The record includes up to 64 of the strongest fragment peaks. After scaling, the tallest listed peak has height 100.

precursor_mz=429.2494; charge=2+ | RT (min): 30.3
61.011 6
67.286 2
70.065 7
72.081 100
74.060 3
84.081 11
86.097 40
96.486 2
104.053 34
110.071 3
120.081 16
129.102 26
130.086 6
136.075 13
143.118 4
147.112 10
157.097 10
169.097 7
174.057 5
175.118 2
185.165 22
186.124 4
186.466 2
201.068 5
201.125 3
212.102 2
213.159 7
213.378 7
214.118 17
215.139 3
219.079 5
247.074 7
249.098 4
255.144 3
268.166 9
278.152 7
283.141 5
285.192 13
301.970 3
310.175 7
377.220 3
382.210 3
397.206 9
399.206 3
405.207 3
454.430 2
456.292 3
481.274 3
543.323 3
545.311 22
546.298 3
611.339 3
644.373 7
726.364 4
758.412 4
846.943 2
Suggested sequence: VGGVPAVMK 0.99
PTMs: none
Molecular formula: C38H68N10O10S
Error: +0.2 ppm
Bonds covered: 6 of 8
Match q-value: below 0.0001
Residues the ladder does not order: V1-G2, P5-A6
Peak annotations: 70.065: Imm-P; 72.081: Imm-V; 84.081: Imm-K-NH3; 104.053: Imm-M; 129.102: a2; 130.086: y1-NH3; 147.112: y1; 157.097: b2; 169.097: int PA; 186.124: a3; 214.118: b3; 268.166: int VPA; 278.152: y2; 377.220: y3; 399.206: int PAVM; 481.274: b6; 545.311: y5; 644.373: y6

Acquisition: Origin (species): Maribacter sp. MAR_2009_72. Conditions of this sample: strain: MAR_2009_72 (DSM 29384); material: cells; medium: HaHa_100V with 0.3 g/L casamino acids; treatment: galactose; dose: 2 g/L; time: harvest at OD600 0.25. The peptides come from proteins digested with trypsin. Spectra were recorded on Q Exactive HF using HCD fragmentation.